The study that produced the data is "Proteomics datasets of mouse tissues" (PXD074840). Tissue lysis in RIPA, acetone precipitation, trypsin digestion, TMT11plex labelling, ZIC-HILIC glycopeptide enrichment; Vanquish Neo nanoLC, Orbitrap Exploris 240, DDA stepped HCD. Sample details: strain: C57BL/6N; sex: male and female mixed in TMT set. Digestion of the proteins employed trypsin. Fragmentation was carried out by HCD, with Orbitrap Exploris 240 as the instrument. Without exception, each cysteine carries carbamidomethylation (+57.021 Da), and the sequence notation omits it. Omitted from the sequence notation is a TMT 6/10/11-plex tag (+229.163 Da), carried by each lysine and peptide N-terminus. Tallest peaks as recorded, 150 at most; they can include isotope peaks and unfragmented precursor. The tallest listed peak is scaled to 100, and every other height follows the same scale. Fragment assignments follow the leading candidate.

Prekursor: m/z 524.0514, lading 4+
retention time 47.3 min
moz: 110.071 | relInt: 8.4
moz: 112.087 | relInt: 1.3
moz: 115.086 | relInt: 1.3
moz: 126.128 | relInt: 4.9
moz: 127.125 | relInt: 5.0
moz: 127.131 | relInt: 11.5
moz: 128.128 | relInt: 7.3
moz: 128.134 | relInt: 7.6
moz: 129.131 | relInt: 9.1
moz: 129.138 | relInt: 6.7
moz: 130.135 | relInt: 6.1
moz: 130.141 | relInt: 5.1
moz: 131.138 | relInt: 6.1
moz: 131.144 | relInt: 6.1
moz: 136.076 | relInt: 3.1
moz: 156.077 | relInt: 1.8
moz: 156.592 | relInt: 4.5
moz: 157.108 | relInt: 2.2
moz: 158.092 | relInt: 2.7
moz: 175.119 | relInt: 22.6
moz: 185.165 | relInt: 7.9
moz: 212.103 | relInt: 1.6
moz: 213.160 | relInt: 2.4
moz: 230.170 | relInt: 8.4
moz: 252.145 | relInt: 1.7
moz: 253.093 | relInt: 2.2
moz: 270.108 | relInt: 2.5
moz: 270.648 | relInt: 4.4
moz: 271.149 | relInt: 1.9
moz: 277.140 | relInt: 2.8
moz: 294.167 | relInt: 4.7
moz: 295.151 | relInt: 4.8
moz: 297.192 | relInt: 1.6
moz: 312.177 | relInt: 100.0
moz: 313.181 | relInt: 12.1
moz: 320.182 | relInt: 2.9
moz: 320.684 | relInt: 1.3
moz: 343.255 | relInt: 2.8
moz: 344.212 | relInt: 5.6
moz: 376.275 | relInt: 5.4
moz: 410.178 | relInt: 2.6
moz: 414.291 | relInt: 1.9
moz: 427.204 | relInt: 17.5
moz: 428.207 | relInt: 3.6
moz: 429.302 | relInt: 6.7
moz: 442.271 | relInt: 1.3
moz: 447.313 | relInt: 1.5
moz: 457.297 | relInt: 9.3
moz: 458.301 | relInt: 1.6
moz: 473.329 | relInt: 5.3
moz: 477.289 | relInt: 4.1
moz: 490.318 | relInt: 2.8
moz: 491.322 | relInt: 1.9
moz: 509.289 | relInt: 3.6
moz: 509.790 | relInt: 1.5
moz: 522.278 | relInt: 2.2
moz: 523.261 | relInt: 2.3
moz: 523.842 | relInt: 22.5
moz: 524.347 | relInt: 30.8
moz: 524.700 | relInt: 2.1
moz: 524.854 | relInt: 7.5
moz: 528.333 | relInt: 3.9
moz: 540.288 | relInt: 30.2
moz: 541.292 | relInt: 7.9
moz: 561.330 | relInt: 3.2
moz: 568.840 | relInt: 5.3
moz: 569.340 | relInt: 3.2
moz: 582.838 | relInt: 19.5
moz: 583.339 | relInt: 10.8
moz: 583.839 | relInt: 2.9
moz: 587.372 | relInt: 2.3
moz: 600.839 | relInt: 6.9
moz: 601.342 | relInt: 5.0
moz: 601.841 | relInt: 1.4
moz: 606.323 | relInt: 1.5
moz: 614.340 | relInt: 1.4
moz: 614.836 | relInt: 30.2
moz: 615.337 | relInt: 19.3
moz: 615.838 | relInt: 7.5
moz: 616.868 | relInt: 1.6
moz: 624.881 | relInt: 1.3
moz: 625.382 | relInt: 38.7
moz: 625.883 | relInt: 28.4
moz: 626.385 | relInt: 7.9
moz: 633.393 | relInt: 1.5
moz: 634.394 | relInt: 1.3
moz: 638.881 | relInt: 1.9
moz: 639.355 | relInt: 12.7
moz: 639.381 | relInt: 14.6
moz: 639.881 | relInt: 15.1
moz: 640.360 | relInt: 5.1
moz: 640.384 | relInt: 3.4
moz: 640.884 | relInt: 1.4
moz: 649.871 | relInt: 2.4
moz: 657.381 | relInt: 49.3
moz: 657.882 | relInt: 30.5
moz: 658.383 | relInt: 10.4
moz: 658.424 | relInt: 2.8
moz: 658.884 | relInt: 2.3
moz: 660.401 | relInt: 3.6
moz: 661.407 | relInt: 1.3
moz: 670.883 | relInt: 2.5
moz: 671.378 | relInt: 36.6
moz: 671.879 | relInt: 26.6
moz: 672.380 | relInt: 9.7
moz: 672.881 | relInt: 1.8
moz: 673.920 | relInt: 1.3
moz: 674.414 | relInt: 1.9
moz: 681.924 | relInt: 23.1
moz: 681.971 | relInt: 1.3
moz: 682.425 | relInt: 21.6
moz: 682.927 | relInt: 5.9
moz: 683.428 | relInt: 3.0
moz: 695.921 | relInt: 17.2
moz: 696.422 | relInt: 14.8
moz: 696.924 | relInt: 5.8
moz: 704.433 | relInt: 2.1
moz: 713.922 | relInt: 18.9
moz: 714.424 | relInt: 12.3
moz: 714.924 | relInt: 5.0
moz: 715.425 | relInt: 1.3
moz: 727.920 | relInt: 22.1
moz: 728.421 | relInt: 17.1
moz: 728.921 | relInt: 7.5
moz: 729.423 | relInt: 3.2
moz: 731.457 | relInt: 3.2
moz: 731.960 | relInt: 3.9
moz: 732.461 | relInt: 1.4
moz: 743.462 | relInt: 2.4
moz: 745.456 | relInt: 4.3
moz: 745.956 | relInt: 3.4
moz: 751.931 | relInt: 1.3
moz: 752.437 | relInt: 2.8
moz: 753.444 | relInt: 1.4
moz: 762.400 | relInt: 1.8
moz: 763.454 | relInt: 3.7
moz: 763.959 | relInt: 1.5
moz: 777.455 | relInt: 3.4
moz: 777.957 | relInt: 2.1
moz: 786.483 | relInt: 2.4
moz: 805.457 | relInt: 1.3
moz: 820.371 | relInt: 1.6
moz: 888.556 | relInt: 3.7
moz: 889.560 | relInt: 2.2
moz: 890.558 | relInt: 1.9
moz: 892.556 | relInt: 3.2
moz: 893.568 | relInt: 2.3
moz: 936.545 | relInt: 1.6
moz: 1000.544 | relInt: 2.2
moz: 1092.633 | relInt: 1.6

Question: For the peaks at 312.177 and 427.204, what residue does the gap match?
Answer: The gap equals 115.027 and corresponds to aspartate (D), which has a residue mass of 115.027.

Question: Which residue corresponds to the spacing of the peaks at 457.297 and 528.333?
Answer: The spacing of 71.036 matches alanine (A), whose residue mass is 71.037.

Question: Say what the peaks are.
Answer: y1 +R 175.119; y2 +H 312.177; y2^2+ 156.592; y3 +D 427.204; y4 +I 540.288; y4^2+ 270.648; y5 +V 639.355; y5^2+ 320.182; y6 +L 752.437; y11^2+ 616.868; b1 +N 344.212; b2 +I 457.297; b3 +A 528.333; b5 +SM[Oxidation] 762.400; b7^2+ +VR 509.289; b10^2+ +PGG 614.836; b11^2+ +L 671.378; b12^2+ +L 727.920; b13^2+ +V 777.455; y1-H2O 157.108; y1-NH3 158.092; y2-H2O 294.167; y2-NH3 295.151; y3-NH3 410.178; y4-H2O 522.278; b7-NH3 1000.544; b10-NH3^2+ 606.323; a2 429.302; internal LV-CO 185.165; internal PGG 212.103; internal LV 213.160; internal DH 253.093; Imm-H 110.071; Imm-R-NH3 112.087; cleaved tag 230.170; reporter ion 126.128; reporter ion 127.125; reporter ion 127.131; reporter ion 128.128; reporter ion 128.134; reporter ion 129.131; reporter ion 129.138; reporter ion 130.135; reporter ion 130.141; reporter ion 131.138; reporter ion 131.144; y4^2+ M+1 271.149; y2 M+1 313.181; y5^2+ M+1 320.684; y3 M+1 428.207; b2 M+1 458.301; b7^2+ M+1 509.790; y4 M+1 541.292; b10^2+ M+1 615.337; b10^2+ M+2 615.838; y5 M+1 640.360; b11^2+ M+1 671.879; b11^2+ M+2 672.380; b11^2+ M+3 672.881; b12^2+ M+1 728.421; b12^2+ M+2 728.921; b12^2+ M+3 729.423; y6 M+1 753.444; b13^2+ M+1 777.957

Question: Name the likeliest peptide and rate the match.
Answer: NIASM[Oxidation]VRPGGLLVIDHR [confident, 99%]

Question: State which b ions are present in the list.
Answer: b1, b2, b3, b5, b7, b10, b11, b12 and b13.

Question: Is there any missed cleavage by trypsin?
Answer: Missed sites: 0.